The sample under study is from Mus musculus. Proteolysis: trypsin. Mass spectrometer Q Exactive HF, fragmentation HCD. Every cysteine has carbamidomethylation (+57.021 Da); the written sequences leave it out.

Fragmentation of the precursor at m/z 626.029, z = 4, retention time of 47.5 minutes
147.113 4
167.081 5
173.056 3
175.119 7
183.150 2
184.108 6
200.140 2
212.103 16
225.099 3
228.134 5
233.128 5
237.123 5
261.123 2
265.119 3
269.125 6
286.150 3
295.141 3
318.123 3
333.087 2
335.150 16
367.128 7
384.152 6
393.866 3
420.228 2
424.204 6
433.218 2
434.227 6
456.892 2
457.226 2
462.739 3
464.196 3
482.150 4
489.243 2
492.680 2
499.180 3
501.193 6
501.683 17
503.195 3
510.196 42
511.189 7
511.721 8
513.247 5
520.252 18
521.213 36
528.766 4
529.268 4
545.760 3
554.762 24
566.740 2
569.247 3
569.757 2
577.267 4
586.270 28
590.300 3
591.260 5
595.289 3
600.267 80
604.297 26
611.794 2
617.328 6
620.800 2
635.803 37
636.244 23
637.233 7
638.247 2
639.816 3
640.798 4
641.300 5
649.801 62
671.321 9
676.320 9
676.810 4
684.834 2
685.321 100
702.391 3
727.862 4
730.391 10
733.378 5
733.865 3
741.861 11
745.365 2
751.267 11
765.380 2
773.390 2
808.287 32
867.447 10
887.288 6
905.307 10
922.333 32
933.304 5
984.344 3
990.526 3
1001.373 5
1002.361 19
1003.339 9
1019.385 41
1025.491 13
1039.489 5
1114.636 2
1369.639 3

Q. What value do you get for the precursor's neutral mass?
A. (m/z − 1.00728) × 4 = 2500.087 Da.

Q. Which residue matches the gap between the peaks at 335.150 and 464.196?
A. The two peaks differ by 129.046; this matches glutamate (E), residue mass 129.043.

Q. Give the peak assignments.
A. 175.119 = y(1) +R | 335.150 = y(2) +C | 464.196 = y(3) +E | 521.213 = y(4) +G | 636.244 = y(5) +D | 751.267 = y(6) +D | 808.287 = y(7) +G | 922.333 = y(8) +N | 1019.385 = y(9) +P | 510.196 = y(9)²⁺ | 566.740 = y(10)²⁺ +L | 286.150 = b(2) +ER | 433.218 = b(3) +F | 730.391 = b(6) +PSL | 867.447 = b(7) +H | 434.227 = b(7)²⁺ | 462.739 = b(8)²⁺ +G | 1039.489 = b(9) +D | 520.252 = b(9)²⁺ | 600.267 = b(10)²⁺ +C | 649.801 = b(11)²⁺ +V | 1369.639 = b(12) +A | 685.321 = b(12)²⁺ | 741.861 = b(13)²⁺ +L | 318.123 = y(2)-NH3 | 367.128 = y(6)-H2O²⁺ | 905.307 = y(8)-NH3 | 1001.373 = y(9)-H2O | 1002.361 = y(9)-NH3 | 501.193 = y(9)-H2O²⁺ | 501.683 = y(9)-NH3²⁺ | 269.125 = b(2)-NH3 | 513.247 = b(4)-NH3 | 591.260 = b(10)-H2O²⁺ | 640.798 = b(11)-H2O²⁺ | 676.320 = b(12)-H2O²⁺ | 676.810 = b(12)-NH3²⁺ | 702.391 = a(6) | 173.056 = internal-GD | 184.108 = internal-PN-CO | 212.103 = internal-PN | 333.087 = internal-GDC | 384.152 = internal-PNGD | 499.180 = internal-PNGDD | 641.300 = b(11)-H2O²⁺ M+1

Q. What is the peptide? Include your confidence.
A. ERFPSLHGDCVALPNGDDGECR
Certainty: 99%

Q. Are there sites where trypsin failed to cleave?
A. Missed cleavage count: 1; located after R2.

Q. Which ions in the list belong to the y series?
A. y1, y2, y3, y4, y5, y6, y7, y8, y9 and y10.